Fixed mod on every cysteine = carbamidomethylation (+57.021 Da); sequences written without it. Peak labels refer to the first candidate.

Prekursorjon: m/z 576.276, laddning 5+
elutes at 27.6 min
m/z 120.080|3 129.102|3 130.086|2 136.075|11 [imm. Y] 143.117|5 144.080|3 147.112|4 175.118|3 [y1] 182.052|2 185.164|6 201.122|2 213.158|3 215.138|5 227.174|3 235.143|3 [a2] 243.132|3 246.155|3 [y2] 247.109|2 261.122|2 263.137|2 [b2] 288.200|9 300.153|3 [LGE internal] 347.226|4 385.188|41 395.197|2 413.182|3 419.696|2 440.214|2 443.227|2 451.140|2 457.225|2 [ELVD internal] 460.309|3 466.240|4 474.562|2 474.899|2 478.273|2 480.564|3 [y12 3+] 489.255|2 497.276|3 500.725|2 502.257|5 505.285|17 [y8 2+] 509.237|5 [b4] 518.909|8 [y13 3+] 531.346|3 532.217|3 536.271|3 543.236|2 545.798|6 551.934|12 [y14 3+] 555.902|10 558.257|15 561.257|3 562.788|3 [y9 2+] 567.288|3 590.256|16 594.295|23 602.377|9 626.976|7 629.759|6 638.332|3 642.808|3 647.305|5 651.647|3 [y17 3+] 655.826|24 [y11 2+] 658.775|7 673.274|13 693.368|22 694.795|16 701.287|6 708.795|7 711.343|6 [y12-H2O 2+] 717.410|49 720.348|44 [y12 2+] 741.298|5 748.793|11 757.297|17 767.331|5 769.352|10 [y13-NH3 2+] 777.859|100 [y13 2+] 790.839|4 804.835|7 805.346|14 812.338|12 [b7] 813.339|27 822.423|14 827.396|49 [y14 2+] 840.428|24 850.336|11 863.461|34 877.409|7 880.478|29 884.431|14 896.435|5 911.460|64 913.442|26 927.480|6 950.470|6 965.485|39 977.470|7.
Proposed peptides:
1. YVVM[Oxidation]STDLGELVDEGEDNRHKVEAR	highly likely, 90%
Monoisotopic mass: 2876.3611 Da
Cleavages seen: 12 of 24
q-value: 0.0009
Measured neutral mass: 2876.344 Da

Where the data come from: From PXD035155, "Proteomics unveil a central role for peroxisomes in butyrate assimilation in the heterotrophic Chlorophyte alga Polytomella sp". The sample was prepared from Polytomella sp. SAG 198.80. The study asks which metabolic pathways let the non-photosynthetic green alga Polytomella sp. assimilate butyrate, a volatile fatty acid found in dark fermentation effluents. Cells were grown on acetate or butyrate at 1 gC/L, sampled in exponential phase and compared by label-free quantitative proteomics, with three biological replicates per carbon source. Sample details: strain: SAG 198.80; material: cells; medium: HAP medium with acetate (1 gC/L); time: exponential growth phase. Proteins were digested with trypsin. Instrument of acquisition: Q Exactive HF.